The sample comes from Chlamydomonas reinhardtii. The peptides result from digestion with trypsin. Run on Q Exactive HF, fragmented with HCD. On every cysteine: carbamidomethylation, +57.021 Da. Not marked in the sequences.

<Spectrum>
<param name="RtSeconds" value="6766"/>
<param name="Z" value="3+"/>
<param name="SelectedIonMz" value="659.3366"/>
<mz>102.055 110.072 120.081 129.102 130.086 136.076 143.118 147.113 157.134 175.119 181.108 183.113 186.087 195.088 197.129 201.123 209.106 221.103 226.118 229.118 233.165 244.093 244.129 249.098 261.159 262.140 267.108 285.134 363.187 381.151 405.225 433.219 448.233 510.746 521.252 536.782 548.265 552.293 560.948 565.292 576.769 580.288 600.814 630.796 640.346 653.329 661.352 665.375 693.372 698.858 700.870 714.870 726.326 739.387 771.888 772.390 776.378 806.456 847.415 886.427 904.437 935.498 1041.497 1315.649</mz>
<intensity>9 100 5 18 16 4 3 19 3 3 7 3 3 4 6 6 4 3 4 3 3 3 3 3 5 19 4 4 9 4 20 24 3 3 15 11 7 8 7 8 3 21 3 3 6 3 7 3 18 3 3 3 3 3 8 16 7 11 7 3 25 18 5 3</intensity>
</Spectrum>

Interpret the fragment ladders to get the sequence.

The precursor's neutral mass is 1974.988 Da, given m/z 659.3366 and charge 3+.

y series, read from the C-terminus, beginning at water plus a proton (19.018):
y1 147.113: +128.095 = K
y2 262.140: +115.027 = D
y3 363.187: +101.047 = T
y5 548.265: +185.078 = tentatively A + N, or G + Q, order unknown
y6 661.352: +113.087 = L/I
y7 776.378: +115.026 = D
y8 847.415: +71.037 = A
y9 904.437: +57.022 = G
y10 1041.497: +137.060 = H
Going from the last y ion to the whole peptide (MH+): 934.50 = a gap of unknown composition

From the N-terminus, the b series, with one proton (1.007) as its origin:
b? 433.219: +432.212 = a gap of unknown composition
b? 580.288: +147.069 = F
b? 693.372: +113.084 = L/I
b? 806.456: +113.084 = L/I
b? 935.498: +129.042 = E
b? 1315.649: +380.151 = a gap of unknown composition

Result: {432.212}FLLEHGADL{185.078}TDK, incomplete where a mass is shown. I and L are not distinguished.

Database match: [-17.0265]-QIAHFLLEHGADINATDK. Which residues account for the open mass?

432.212 = [-17.0265]-QIAH (calculated 432.212)
185.078 = NA (calculated 185.080)
The whole peptide comes to 1974.980 Da, against 1974.988 measured.

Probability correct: 0.99
Fragment annotation: 102.06 imm. E, 110.07 imm. H, 120.08 imm. F, 129.10 y1-H2O, 130.09 y1-NH3, 147.11 y1, 186.09 int NA, 195.09 int HG, 197.13 a2, 201.12 int DI-CO, 209.11 y4-NH3++, 229.12 int DI, 233.17 int FL-CO, 244.09 int GAD, 244.13 y2-H2O, 249.10 int EH-H2O, 261.16 int FL, 262.14 y2, 267.11 int EH, 285.13 int HF, 363.19 y3, 381.15 int HGAD, 405.23 a4, 433.22 b4, 521.25 y10++, 536.78 b9++, 548.27 y5, 552.29 a5, 560.95 y15+++, 565.29 b10++, 576.77 y11-H2O++, 580.29 b5, 600.81 b11++, 653.33 precursor-H2O+++, 661.35 y6, 665.38 a6, 693.37 b6, 698.86 y13++, 714.87 b13++, 771.89 b14++, 772.39 y14++, 776.38 y7, 806.46 b7, 847.42 y8, 886.43 y9-H2O, 904.44 y9, 935.50 b8, 1041.50 y10, 1315.65 b12